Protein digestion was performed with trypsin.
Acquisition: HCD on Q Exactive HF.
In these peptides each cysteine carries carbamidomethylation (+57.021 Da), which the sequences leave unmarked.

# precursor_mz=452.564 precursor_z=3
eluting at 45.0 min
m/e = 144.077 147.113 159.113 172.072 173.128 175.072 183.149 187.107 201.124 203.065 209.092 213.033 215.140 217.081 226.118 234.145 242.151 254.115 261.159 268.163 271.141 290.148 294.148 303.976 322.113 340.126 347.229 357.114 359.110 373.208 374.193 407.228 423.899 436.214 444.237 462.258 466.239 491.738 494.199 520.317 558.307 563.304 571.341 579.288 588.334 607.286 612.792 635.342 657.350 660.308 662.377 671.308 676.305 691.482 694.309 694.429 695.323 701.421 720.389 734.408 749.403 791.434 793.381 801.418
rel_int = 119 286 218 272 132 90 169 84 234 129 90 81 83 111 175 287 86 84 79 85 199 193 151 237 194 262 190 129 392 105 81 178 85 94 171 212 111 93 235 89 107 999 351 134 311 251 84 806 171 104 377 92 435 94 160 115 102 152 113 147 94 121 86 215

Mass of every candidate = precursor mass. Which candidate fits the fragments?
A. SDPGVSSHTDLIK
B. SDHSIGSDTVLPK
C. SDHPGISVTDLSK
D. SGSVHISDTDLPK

Answer: C

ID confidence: almost certain, 99%
Fragment assignments: y1 at 147.11, a2 at 175.07, b2 at 203.07, y2 at 234.15, b3-H2O at 322.11, b3 at 340.13, y3 at 347.23, y4 at 462.26, b5 at 494.20, y5 at 563.30, a6 at 579.29, b6 at 607.29, y6 at 662.38, b7-H2O at 676.31, b7 at 694.31, y7 at 749.40, b8 at 793.38
Likely also present: NGVDLLM[Oxidation]K (2+, m/z 453.24): b2 at 172.07, b3 at 271.14, y2 at 294.15, y4 at 520.32, y5 at 635.34, y6 at 734.41, y7 at 791.43